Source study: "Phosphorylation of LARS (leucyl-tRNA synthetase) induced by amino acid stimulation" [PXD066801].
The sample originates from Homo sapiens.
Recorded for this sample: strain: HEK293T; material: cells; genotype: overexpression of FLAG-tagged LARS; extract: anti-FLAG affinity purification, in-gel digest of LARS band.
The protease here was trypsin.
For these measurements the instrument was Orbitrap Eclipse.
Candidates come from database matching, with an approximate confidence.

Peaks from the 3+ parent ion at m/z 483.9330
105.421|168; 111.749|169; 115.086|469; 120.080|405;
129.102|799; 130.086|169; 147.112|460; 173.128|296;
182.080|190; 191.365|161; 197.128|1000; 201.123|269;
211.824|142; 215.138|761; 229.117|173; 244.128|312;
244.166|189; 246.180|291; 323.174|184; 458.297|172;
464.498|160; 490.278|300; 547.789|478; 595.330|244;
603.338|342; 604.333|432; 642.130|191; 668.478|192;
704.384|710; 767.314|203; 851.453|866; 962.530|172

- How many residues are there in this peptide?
  A total of 12 residues.

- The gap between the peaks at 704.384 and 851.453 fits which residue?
  They sit 147.069 apart, and that matches phenylalanine (F) (residue mass 147.068).

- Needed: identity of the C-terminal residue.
  Lysine (K).

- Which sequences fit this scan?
  - EILDKFTEEVVK (99%)

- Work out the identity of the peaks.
  120.080 immonium F, 129.102 y1-H2O, 130.086 y1-NH3, 147.112 y1, 173.128 y3++, 201.123 internal-LD-CO, 215.138 a2, 229.117 internal-LD, 244.128 internal-DK, 246.180 y2, 490.278 y8++, 547.789 y9++, 595.330 y10-H2O++, 603.338 y5, 604.333 y10++, 704.384 y6, 851.453 y7, 962.530 y8-NH3

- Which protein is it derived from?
  4-trimethylaminobutyraldehyde dehydrogenase (ALDH9A1, P49189), residues 299 to 310.

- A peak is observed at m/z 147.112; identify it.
  The annotation at m/z 147.112 is y1, which stands for the last residue (K), charge 1+.